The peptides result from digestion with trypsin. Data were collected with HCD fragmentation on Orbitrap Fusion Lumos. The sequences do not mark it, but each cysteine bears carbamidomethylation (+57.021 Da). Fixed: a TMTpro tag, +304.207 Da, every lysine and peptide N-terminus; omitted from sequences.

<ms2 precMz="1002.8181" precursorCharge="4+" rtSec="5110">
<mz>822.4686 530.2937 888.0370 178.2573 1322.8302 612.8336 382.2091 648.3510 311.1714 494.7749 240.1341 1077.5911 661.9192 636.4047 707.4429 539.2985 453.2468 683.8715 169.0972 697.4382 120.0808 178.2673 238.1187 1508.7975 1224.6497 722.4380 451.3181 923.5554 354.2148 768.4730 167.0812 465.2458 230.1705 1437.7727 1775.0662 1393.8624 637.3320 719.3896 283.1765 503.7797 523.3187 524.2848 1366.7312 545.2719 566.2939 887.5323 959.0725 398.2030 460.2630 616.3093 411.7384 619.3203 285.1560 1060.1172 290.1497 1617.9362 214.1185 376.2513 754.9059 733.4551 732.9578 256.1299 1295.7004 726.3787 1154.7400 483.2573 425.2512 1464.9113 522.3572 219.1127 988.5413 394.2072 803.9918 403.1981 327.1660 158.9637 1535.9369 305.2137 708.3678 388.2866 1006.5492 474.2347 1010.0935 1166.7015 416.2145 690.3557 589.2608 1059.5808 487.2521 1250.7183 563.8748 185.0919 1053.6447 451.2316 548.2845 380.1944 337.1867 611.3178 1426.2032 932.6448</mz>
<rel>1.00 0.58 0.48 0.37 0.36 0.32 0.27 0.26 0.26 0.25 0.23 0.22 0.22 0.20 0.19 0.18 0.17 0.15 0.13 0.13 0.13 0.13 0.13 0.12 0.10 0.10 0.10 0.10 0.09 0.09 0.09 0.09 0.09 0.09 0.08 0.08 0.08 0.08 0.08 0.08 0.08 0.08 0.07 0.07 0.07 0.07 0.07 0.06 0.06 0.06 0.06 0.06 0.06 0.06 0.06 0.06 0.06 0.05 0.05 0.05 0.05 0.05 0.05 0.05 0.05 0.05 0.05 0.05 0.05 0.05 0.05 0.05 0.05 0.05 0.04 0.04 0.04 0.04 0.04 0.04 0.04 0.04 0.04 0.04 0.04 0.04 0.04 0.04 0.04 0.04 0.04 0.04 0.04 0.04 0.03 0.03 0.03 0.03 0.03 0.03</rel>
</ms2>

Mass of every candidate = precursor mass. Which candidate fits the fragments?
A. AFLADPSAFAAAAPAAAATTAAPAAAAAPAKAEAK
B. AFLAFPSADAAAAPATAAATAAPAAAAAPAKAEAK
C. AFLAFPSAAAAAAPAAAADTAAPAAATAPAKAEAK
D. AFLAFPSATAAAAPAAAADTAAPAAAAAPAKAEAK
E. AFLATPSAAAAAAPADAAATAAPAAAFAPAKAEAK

A, i.e. AFLADPSAFAAAAPAAAATTAAPAAAAAPAKAEAK. The number of matched b and y ions is 31 for A, 27 for B, 12 for C, 21 for D and 12 for E.

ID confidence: almost certain, 99%
Annotation: 120.0808 imm(F), 167.0812 int PS-18, 169.0972 int AP, 185.0919 int PS, 214.1185 int AAA, 219.1127 int AF, 238.1187 int PSA-18, 240.1341 int AAP, 256.1299 int PSA, 285.1560 int AAAA, 290.1497 int AFA, 305.2137 intact tag, 311.1714 int AAAP, 376.2513 b1, 382.2091 int PAAAA, 403.1981 int PSAF, 451.3181 y1, 453.2468 int PAAAAA, 474.2347 int PSAFA, 483.2573 int PAAAAT, 522.3572 y2, 523.3187 b2, 545.2719 int PSAFAA, 636.4047 b3, 661.9192 y7(2+), 697.4382 y8(2+), 707.4429 b4, 722.4380 y4, 732.9578 y9(2+), 733.4551 y9(2+) 13C, 768.4730 y10(2+), 803.9918 y11(2+), 822.4686 b5, 888.0370 y13(2+), 923.5554 y14(2+), 959.0725 y15(2+), 988.5413 b7-18, 1006.5492 b7, 1059.5808 b8-18, 1060.1172 y17(2+), 1077.5911 b8, 1154.7400 y5, 1224.6497 b9, 1250.7183 y22(2+), 1295.7004 b10, 1322.8302 y7, 1366.7312 b11, 1393.8624 y8, 1437.7727 b12, 1464.9113 y9, 1508.7975 b13, 1535.9369 y10, 1775.0662 y13